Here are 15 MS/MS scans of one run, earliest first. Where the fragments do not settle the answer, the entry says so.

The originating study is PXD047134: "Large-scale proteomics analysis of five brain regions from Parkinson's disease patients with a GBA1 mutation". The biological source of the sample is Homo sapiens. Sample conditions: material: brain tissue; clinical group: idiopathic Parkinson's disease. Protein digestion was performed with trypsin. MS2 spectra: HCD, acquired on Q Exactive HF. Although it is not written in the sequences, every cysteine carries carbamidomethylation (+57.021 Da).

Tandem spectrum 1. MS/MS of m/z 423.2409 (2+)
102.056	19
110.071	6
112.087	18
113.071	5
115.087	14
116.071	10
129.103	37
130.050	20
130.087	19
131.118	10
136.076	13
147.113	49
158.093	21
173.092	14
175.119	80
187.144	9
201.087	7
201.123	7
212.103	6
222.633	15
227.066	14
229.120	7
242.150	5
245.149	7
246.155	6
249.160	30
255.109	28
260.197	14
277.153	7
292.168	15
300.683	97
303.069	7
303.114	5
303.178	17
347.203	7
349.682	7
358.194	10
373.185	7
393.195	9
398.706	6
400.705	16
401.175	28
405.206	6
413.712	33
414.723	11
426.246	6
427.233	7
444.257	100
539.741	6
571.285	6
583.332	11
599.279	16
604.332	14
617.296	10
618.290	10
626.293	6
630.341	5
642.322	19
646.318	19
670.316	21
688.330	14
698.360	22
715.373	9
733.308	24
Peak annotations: y1 147.11, y5 604.33, b2 242.15, y1-H2O 129.10, y1-NH3 130.09, y6-NH3 715.37, precursor-NH3^2 414.72
Hits:
* LQDKVDK - 0.45
* QIENTLK - 0.25
More than one peptide fits the precursor and some of the fragments.

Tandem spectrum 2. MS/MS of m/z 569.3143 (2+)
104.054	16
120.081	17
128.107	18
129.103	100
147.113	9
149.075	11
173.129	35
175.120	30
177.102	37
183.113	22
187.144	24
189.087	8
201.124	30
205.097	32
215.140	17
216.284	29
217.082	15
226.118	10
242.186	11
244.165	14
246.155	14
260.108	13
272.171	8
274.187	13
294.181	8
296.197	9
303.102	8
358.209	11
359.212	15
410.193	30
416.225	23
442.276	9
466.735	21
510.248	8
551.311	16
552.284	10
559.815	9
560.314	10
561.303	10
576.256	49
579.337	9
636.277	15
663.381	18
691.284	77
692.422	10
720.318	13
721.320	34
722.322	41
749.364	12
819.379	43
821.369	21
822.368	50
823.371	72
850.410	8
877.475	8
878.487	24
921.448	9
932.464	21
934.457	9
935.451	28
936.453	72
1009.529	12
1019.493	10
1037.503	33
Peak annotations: y1 175.12, y2 272.17, y4 442.28, y5 579.34, y6 692.42, y8 878.49, y9 1009.53, precursor-H2O^2 560.31, M immonium 104.05
Hits:
* KMADLHAVPR - 0.90
Elemental formula: C49H84N16O13S
Calculated mass: 1136.6124 Da
Precursor error: +1.4 ppm
Order not fixed by the main ion series: A3-D4, A7-V8

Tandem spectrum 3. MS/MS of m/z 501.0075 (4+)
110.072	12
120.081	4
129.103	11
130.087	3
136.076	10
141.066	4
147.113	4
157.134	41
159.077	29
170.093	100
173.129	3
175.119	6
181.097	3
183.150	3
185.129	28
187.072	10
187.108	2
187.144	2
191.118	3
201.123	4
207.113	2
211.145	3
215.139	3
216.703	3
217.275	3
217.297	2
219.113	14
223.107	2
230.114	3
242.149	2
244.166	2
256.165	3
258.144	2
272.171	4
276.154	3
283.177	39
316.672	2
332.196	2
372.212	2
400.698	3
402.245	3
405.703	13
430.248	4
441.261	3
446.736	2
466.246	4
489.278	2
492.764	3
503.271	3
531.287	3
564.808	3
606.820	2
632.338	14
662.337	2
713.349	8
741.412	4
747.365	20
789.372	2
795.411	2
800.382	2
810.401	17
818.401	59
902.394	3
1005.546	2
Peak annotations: y1 147.11, y2 276.15, y6 713.35, y7 810.40, y7^2 405.70, b2 187.07, y1-H2O 129.10, y1-NH3 130.09, y2-H2O 258.14, a2 159.08, H immonium 110.07
Hits:
* DAGTLNHGSKPLPPNPEEK - 0.90
Elemental formula: C86H137N25O30
Calculated mass: 1999.9963 Da
Precursor error: +2.3 ppm
Order not fixed by the main ion series: D1-A2, G3-L12, P14-E17

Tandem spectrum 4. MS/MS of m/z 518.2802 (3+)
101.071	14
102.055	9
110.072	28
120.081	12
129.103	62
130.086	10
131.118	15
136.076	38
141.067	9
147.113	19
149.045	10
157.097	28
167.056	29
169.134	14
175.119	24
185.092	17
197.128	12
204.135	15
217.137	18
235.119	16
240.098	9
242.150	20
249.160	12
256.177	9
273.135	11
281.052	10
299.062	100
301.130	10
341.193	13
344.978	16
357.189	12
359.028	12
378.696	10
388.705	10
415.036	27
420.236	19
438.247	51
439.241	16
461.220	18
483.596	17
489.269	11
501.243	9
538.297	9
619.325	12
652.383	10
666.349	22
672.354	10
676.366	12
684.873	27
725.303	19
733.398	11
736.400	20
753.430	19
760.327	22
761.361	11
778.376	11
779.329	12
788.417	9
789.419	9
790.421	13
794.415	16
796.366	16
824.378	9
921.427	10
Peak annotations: y1 147.11, y2 204.14, y3 341.19, y4 438.25, y6 652.38, y7 753.43, y12^2 684.87, y13^2 733.40, y13^3 489.27, b2 185.09, b6 672.35, y1-H2O 129.10, y1-NH3 130.09, y4-H2O 420.24, y7-NH3 736.40, y12-NH3^2 676.37, b12-H2O^2 666.35, a2 157.10, Q immonium 101.07, H immonium 110.07, F immonium 120.08
Hits:
* SPSRPFQTTIPHGK - 0.99
Elemental formula: C69H109N21O20
Calculated mass: 1551.8158 Da
Precursor error: +1.9 ppm
Order not fixed by the main ion series: S3-F6, T9-I10

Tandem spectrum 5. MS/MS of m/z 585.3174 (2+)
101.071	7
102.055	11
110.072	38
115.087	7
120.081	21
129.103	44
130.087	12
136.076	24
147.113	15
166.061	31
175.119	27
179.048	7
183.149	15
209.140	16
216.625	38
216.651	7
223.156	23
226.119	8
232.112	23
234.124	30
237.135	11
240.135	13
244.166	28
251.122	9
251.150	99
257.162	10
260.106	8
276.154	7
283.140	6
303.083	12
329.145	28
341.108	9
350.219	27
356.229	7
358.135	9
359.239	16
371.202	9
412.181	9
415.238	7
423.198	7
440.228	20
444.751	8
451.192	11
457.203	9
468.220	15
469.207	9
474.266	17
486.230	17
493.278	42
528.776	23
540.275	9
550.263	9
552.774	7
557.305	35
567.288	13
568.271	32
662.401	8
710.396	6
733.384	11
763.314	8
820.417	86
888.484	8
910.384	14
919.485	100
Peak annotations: y1 175.12, y3 359.24, y4 474.27, y7 733.38, y8 820.42, y9 919.49, y10^2 528.78, b2 251.15, b3 350.22, a2 223.16, H immonium 110.07
Hits:
* LHVSSTADALR - 0.99
Elemental formula: C49H84N16O17
Calculated mass: 1168.6200 Da
Precursor error: +0.2 ppm
Order not fixed by the main ion series: S5-A7, A9-L10

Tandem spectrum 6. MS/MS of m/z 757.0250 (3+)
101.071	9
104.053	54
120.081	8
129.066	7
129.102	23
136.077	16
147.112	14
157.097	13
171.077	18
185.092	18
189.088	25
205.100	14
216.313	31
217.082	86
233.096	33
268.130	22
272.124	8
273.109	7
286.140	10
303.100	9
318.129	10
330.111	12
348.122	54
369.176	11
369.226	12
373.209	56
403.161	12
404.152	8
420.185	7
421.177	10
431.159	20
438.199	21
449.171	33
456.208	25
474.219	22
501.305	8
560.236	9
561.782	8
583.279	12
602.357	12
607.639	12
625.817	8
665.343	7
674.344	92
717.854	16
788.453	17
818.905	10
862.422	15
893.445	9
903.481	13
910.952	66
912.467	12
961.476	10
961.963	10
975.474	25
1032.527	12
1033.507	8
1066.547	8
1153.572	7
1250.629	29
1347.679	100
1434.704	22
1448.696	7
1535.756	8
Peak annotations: y1 147.11, y3 373.21, y4 501.31, y5 602.36, y7 788.45, y8 903.48, y9 1066.55, y10 1153.57, y11 1250.63, y11^2 625.82, y12 1347.68, y12^2 674.34, y13 1434.70, y13^2 717.85, y14 1535.76, y15^2 818.91, y16^2 862.42, y17^2 910.95, y18^2 961.48, b2 217.08, b3 348.12, b4 449.17, y1-H2O 129.10, y12-H2O^2 665.34, b3-H2O 330.11, b4-H2O 431.16, a2 189.09, a4 421.18, internal-PS-CO 157.10, internal-PS 185.09, internal-MT-CO 205.10, internal-MT 233.10, internal-TPS-H2O 268.13, internal-TPS 286.14, internal-SPPS 369.18, internal-PSTTS 474.22, internal-PPSYD 560.24, M immonium 104.05, Y immonium 136.08
Hits:
* TDMTPSTTSPPSYDSVTKPEK - 0.99
Elemental formula: C96H153N23O38S
Calculated mass: 2268.0468 Da
Precursor error: +2.8 ppm
Order not fixed by the main ion series: T1-D2, S15-V16, P19-E20

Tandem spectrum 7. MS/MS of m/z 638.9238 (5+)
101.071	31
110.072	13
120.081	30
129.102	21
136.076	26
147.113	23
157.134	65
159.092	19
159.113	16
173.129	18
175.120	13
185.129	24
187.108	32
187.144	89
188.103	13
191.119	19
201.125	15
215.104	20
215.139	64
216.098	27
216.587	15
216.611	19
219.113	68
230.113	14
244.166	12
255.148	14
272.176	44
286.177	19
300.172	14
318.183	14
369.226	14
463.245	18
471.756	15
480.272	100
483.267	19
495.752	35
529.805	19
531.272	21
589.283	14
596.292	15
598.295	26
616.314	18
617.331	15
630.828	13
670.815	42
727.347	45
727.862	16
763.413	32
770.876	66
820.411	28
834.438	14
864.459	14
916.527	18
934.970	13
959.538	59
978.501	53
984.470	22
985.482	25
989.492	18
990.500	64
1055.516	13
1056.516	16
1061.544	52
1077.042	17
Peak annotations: y1 147.11, y3 463.25, y6 834.44, y9^2 589.28, y10^2 670.82, y12^2 770.88, y13^2 820.41, y15^2 934.97, b2 216.10, y1-H2O 129.10, b9-H2O 990.50, b9-H2O^2 495.75, b11-H2O^2 596.29, a2 188.10, internal-TAL 286.18, Q immonium 101.07, H immonium 110.07, Y immonium 136.08
Hits:
* NTALETLHQNSITQVSIYEVDKQDCRK - 0.90
Elemental formula: C134H220N40O48S
Calculated mass: 3189.5724 Da
Precursor error: +3.2 ppm
Order not fixed by the main ion series: N1-T2, A3-I12, T13-Q14, S16-I17, E19-D21, K22-D24, C25-R26

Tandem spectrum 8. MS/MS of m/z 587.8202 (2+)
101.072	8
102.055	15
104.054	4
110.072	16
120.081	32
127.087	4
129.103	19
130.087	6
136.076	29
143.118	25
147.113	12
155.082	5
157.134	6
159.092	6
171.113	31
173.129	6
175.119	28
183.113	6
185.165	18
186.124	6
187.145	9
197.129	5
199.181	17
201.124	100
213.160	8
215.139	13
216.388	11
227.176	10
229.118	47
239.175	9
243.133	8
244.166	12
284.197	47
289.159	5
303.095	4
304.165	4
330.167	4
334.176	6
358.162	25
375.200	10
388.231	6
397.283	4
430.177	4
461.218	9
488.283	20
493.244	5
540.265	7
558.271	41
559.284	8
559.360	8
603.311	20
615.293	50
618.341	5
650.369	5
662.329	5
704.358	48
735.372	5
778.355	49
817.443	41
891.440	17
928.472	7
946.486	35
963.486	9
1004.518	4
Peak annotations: y1 147.11, y8 778.36, y9 891.44, b2 227.18, b3 284.20, b4 397.28, y1-H2O 129.10, y1-NH3 130.09, y2-H2O 186.12, a2 199.18
Hits:
* ILGICGNVGSGK - 0.90
Elemental formula: C49H87N15O16S
Calculated mass: 1173.6176 Da
Precursor error: +7.0 ppm
Order not fixed by the main ion series: C5-G11
Likely interfering peptide: DLELTDLAER, 2+, precursor 587.80. Ions: y1 175.12, b2 229.12, y2 304.17, b3 358.16, y3 375.20, y4 488.28, y5 603.31, y6 704.36, y7 817.44, y8 946.49

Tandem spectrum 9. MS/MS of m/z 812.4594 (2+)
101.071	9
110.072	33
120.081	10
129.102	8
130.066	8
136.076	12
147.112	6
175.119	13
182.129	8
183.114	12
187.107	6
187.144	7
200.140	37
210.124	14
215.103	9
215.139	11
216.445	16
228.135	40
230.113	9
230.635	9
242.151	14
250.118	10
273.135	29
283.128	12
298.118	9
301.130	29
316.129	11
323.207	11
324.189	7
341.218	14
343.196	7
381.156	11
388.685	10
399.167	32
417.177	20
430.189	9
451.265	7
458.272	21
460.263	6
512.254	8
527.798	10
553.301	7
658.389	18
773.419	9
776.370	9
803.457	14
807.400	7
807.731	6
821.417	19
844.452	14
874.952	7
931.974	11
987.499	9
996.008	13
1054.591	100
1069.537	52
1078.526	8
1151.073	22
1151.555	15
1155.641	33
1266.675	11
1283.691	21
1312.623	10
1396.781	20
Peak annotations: y1 175.12, y4 458.27, y6 658.39, y7 773.42, y8 844.45, y10 1054.59, y10^2 527.80, y11 1155.64, y12 1283.69, y13 1396.78, b2 228.14, b3 341.22, y12-NH3 1266.68, b2-H2O 210.12, b3-H2O 323.21, b3-NH3 324.19, b4-H2O 451.27, b5-NH3 553.30, a1 101.07, a2 200.14, precursor-H2O^2 803.46, internal-VS 187.11, internal-QT 230.11, internal-IQ 242.15, internal-IQT 343.20
Hits:
* QVIQTPLADSLPVSR - 0.99
Elemental formula: C71H122N20O23
Calculated mass: 1622.8992 Da
Precursor error: +3.1 ppm
Order not fixed by the main ion series: Q1-V2, P6-L7, S10-L11, P12-S14

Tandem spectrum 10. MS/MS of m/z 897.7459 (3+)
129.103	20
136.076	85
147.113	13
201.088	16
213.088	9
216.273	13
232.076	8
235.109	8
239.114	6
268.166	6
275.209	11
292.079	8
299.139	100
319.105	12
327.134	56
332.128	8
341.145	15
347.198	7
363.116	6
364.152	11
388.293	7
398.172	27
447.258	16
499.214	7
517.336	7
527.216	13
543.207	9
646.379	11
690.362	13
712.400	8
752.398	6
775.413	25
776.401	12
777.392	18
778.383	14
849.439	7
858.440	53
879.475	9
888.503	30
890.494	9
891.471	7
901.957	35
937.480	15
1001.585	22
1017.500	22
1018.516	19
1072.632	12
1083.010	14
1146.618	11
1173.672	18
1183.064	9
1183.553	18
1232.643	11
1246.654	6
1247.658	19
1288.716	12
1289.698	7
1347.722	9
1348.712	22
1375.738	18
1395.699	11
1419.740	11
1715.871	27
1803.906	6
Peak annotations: y1 147.11, y2 275.21, y3 388.29, y4 517.34, y5 646.38, y6 775.41, y7 888.50, y8 1001.59, y9 1072.63, y10 1173.67, y11 1288.72, y12 1375.74, y13^2 752.40, y15 1715.87, y15^2 858.44, y16^2 901.96, y17^2 937.48, y18^2 1017.50, y19^2 1083.01, y21^2 1183.06, b2 327.13, b3 398.17, b4 527.22, y1-H2O 129.10, y15-H2O^2 849.44, a2 299.14, internal-AE 201.09, internal-PD 213.09, internal-CA 232.08, internal-YA 235.11, internal-MC 292.08, internal-CAS 319.11, internal-AEM 332.13, internal-PDQ 341.15, internal-MCA 363.12, internal-YAE 364.15, internal-PDQSD 543.21, Y immonium 136.08
Hits:
* YYAEMCASPDQSDTALLEEELKK - 0.99
Elemental formula: C115H179N27O43S2
Calculated mass: 2690.2091 Da
Precursor error: +2.5 ppm
Order not fixed by the main ion series: P9-D10

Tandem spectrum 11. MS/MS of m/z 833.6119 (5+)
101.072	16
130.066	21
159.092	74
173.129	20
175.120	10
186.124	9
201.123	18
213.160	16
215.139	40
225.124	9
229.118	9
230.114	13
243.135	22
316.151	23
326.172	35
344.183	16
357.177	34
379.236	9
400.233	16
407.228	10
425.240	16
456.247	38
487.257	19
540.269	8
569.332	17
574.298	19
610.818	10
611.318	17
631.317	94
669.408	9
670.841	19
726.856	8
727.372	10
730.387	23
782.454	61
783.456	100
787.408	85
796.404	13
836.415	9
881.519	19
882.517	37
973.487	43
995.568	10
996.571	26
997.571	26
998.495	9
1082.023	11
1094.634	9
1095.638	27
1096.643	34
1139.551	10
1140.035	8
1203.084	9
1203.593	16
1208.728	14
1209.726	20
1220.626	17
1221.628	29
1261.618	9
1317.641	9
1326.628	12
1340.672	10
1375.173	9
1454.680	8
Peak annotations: y1 175.12, y3 400.23, y5 574.30, y6 631.32, y7 730.39, y8 787.41, y9 973.49, b2 243.14, b3 344.18, b2-H2O 225.12, b3-H2O 326.17, b4-H2O 425.24, b5-H2O 540.27, a2 215.14, internal-TVD 316.15, internal-QID 357.18, Q immonium 101.07, W immonium 159.09
Hits:
* ELTVDPTAAGDVRPIMHHPPNQIDDLETQWGVGSSPQR - 0.90
Elemental formula: C179H279N53O60S
Calculated mass: 4163.0131 Da
Precursor error: +2.4 ppm
Order not fixed by the main ion series: E1-L2, V4-Q29, P36-Q37

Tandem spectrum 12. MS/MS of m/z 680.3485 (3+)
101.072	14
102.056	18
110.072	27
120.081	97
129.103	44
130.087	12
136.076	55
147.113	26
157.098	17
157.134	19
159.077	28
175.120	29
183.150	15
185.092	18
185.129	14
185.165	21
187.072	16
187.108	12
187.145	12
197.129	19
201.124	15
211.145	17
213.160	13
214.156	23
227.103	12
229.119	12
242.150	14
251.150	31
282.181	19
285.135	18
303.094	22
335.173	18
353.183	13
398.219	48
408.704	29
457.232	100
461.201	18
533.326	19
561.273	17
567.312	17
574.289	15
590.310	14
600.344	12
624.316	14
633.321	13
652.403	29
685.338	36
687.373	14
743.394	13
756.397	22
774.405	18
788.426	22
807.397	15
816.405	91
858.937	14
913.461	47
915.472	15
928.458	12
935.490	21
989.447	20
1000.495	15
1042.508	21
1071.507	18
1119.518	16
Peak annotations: y1 175.12, y5 590.31, y7 816.41, y7^2 408.70, y8 913.46, y8^2 457.23, y9 1000.50, y12^2 633.32, b2 185.09, b4 461.20, b5 574.29, b6 687.37, b7 774.41, y12-H2O^2 624.32, b7-H2O 756.40, a2 157.10, internal-SPPA 353.18, internal-PFEII 600.34, Q immonium 101.07, E immonium 102.06, F immonium 120.08
Hits:
* SPFEIISPPASPPEMVGQR - 0.99
Elemental formula: C91H143N23O28S
Calculated mass: 2038.0194 Da
Precursor error: +2.1 ppm
Order not fixed by the main ion series: S1-P2, F3-E4, P8-A10, P13-E14, M15-Q18

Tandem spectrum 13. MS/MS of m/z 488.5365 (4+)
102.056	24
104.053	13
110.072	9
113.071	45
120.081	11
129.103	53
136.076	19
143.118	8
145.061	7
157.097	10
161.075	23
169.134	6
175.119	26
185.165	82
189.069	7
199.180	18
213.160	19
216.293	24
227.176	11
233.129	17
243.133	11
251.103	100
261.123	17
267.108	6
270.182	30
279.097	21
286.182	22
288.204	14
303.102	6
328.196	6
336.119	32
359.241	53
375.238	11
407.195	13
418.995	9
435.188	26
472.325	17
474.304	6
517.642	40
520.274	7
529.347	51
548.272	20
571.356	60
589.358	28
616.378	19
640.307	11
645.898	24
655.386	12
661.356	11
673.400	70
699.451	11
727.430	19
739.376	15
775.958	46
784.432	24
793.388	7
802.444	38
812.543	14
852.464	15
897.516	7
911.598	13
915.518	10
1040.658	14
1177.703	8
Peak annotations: y1 175.12, y3 375.24, y4 474.30, y5 571.36, y5^2 286.18, y6 699.45, y7 812.54, y8 911.60, y9 1040.66, y10 1177.70, y10^2 589.36, y11^2 645.90, y12^2 727.43, y13^2 775.96, y13^3 517.64, b2 213.16, b3 270.18, a2 185.17, internal-PYLHE 640.31, internal-PYLHEV 739.38, E immonium 102.06, M immonium 104.05, H immonium 110.07, Y immonium 136.08
Hits:
* LVGMPYLHEVLKPVISR - 0.99
Elemental formula: C91H151N23O22S
Calculated mass: 1950.1125 Da
Precursor error: +2.3 ppm
Order not fixed by the main ion series: L1-V2, I15-S16
Likely interfering peptide: DYGVLLEGSGLALR, 3+, precursor 488.27. Ions: b2 279.10, y2 288.20, b3 336.12, y3 359.24, b4 435.19, y4 472.33, y5 529.35, b5 548.27, y6 616.38, b6 661.36, y7 673.40, y8 802.44

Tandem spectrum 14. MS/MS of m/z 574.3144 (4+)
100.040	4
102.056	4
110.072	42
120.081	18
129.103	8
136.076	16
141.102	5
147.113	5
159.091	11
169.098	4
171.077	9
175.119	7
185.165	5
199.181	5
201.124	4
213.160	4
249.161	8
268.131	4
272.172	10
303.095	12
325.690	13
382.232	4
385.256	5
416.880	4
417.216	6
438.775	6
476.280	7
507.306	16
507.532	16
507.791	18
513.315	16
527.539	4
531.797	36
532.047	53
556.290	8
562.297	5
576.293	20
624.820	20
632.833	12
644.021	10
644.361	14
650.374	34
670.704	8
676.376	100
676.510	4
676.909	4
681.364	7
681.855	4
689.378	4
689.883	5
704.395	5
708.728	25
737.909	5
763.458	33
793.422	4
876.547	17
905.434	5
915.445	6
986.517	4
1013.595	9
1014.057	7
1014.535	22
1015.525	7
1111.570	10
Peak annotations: y1 175.12, y2 272.17, y3 385.26, y4 513.32, y5 650.37, y5^2 325.69, y6 763.46, y6^2 382.23, y7 876.55, y7^2 438.78, y8 1013.60, y8^2 507.31, y16^3 644.02, y17^2 1014.06, y17^3 676.38, y17^4 507.53, y18^3 708.73, y18^4 531.80, b1 100.04, b2 171.08, b3 268.13, internal-AP-CO 141.10, internal-AP 169.10, H immonium 110.07, Y immonium 136.08, W immonium 159.09, y18^4 M+1 532.05, y16^3 M+1 644.36
Hits:
* [+42.0106]-GAPPGYRPSAWVHLLHQLPR - 0.99
Elemental formula: C107H160N32O25
Calculated mass: 2293.2232 Da
Precursor error: +2.3 ppm
Order not fixed by the main ion series: G5-V12

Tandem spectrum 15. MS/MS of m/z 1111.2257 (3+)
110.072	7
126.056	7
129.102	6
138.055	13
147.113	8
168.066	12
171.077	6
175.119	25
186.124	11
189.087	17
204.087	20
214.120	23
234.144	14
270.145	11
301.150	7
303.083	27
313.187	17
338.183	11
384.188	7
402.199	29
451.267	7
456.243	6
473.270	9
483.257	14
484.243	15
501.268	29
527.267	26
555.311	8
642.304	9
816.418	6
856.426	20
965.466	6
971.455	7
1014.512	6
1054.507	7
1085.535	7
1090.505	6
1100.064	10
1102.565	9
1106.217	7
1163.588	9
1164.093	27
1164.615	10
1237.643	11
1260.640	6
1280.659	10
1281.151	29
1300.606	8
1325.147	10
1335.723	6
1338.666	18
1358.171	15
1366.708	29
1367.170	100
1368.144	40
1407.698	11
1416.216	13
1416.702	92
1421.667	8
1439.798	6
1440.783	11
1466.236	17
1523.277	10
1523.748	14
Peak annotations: y1 175.12, y4 527.27, y5 642.30, y7 856.43, y8 971.46, y11 1300.61, y17^2 1014.51, y21^2 1163.59, y23^2 1280.66, y26^2 1416.22, b2 189.09, b4 402.20, b5 501.27, y25-NH3^2 1358.17, y26-NH3^2 1407.70, b2-H2O 171.08, b3-H2O 270.15, b4-H2O 384.19, b5-H2O 483.26, b5-NH3 484.24, a5 473.27, internal-SVN 301.15, internal-VNV 313.19, internal-HLS 338.18, H immonium 110.07, y23^2 M+1 1281.15
Hits:
* TSVNVVGDSFGAGIVYHLSKSELDTIDSQHR - 0.90
Elemental formula: C144H227N41O50
Calculated mass: 3330.6480 Da
Precursor error: +2.2 ppm
Order not fixed by the main ion series: T1-S2, V3-N4, V6-D8, S9-F10, G11-I14, V15-K20, S21-L23, T25-I26, S28-H30